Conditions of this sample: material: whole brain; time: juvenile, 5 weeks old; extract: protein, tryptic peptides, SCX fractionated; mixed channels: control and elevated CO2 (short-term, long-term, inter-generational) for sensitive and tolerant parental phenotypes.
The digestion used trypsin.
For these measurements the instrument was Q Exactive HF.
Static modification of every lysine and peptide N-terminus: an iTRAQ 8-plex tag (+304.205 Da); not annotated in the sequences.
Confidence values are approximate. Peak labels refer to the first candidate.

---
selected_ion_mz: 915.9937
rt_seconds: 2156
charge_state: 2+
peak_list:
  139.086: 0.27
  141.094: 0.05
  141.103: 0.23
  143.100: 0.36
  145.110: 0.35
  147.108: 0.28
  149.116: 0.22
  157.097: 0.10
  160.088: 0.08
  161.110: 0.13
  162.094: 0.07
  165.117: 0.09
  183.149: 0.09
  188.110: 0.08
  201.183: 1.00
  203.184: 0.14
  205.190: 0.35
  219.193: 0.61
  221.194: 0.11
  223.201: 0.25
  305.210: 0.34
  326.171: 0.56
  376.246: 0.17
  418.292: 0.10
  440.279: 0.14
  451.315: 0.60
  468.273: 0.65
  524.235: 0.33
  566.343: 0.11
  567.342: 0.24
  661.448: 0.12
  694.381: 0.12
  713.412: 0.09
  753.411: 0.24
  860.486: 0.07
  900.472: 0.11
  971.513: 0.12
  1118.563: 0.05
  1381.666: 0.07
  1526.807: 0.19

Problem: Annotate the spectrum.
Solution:
mz,ion
451.315,y1
566.343,y2
713.412,y3
860.486,y4
468.273,b1
567.342,b2
753.411,b4
900.472,b5
971.513,b6
1118.563,b7
440.279,a1
305.210,tag ion

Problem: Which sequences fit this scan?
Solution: YVADFAFFDK
Assignment confidence: almost certain, 99%

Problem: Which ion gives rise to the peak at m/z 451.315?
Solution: Ion: y1. m/z: 451.315. Corresponds to the last residue (K), charge 1+.

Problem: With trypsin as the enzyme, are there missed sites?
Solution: Zero missed sites.

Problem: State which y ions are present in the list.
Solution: y1, y2, y3 and y4.

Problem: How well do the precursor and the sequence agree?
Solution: The computed m/z is 915.9979; the error is therefore -4.6 ppm.